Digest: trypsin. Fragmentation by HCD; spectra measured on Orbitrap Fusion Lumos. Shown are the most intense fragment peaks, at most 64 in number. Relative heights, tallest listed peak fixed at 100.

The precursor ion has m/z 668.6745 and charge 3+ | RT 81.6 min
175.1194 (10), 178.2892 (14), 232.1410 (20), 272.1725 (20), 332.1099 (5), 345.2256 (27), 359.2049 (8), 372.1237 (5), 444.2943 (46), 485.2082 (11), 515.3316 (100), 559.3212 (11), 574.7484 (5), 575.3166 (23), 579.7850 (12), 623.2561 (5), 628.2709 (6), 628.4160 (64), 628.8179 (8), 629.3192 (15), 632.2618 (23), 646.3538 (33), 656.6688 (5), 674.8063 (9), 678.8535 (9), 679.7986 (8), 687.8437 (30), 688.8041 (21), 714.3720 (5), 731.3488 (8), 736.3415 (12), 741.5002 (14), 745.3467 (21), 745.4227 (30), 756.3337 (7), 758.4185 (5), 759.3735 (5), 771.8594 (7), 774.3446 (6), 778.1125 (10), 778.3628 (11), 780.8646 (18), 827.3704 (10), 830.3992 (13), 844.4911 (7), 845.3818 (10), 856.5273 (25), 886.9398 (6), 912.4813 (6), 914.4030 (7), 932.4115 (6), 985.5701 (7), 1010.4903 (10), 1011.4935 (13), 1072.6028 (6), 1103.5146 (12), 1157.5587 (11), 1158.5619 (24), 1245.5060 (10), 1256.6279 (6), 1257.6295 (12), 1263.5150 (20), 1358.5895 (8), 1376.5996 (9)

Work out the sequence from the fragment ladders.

At charge 3+, a precursor m/z of 668.6745 gives a neutral mass of 2003.002 Da.

For the y series, read from the C-terminus and start from water plus a proton (19.018):
y1 175.1194: +156.1016 = R
y2 232.1410: +57.0216 = G
y3 345.2256: +113.0846 = L/I
y4 444.2943: +99.0687 = V
y5 515.3316: +71.0373 = A
y6 628.4160: +113.0844 = L/I
y7 741.5002: +113.0842 = L/I
y8 856.5273: +115.0271 = D
y9 985.5701: +129.0428 = E
y10 1072.6028: +87.0327 = S
Last y -> MH+ (whole peptide): 931.41 = a gap of unknown composition

The b ladder begins at 1.007 (a proton) and is read from the N-terminus:
b? 332.1099: +331.1026 = a gap of unknown composition
b? 774.3446: +442.2347 = a gap of unknown composition
b? 845.3818: +71.0372 = A
b? 932.4115: +87.0297 = S
b? 1263.5150: +331.1035 = a gap of unknown composition
b? 1376.5996: +113.0846 = L/I

These singly charged ions give only part of the sequence: [gap 331.1026][gap 442.2347]ASSEDLLAVLGR. I and L are not distinguished.

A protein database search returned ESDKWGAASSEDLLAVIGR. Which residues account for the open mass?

The gap of 331.1026 is ESD, calculated 331.102.
The gap of 442.2347 is KWGA, calculated 442.233.
The peptide's calculated mass is 2002.996 Da.

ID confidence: secure
Peak assignments:
515.3316 y5
628.4160 y6
444.2943 y4
345.2256 y3
856.5273 y8
632.2618 b12++
745.3467 b14++
688.8041 b13++
1263.5150 b12
232.1410 y2
780.8646 b15++
741.5002 y7
830.3992 b16++
736.3415 b14-H2O++
175.1194 y1
845.3818 b8
827.3704 b8-H2O
1245.5060 b12-H2O
1376.5996 b13
679.7986 b13-H2O++
1358.5895 b13-H2O
756.3337 b7-H2O
985.5701 y9
914.4030 b9-H2O
771.8594 b15-H2O++
628.2709 b5-H2O
932.4115 b9
1072.6028 y10
886.9398 b17++
774.3446 b7
332.1099 b3
623.2561 b12-H2O++
574.7484 b11++